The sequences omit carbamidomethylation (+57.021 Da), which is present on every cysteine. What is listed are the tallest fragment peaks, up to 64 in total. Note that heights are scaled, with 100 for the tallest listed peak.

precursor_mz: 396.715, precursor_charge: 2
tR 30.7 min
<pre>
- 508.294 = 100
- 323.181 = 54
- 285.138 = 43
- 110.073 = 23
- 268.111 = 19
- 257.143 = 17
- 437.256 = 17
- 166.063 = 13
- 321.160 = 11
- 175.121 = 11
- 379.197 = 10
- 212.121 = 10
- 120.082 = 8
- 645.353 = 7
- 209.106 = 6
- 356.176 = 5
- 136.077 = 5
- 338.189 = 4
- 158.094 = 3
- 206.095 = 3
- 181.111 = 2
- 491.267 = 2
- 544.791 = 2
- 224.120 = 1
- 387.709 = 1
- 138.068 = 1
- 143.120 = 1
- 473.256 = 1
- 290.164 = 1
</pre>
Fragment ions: y1 = 175.12, y2 = 338.19, y3 = 437.26, y4 = 508.29, y5 = 645.35, y5++ = 323.18, b2 = 285.14, b3 = 356.18, y1-NH3 = 158.09, y2-NH3 = 321.16, y4-NH3 = 491.27, a2 = 257.14, parent-H2O++ = 387.71, int(HA-CO) = 181.11, int(HA) = 209.11, immonium H = 110.07, immonium F = 120.08, immonium Y = 136.08
Plausible peptides: {"FHAVYR": 0.99}
Mods: none
Theoretical neutral mass: 791.4079 Da
Bonds covered: 5 of 5
Measured neutral mass: 791.415 Da
Stretches of unproven order: none

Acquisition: Organism: Homo sapiens. For these spectra the fragmentation method was HCD.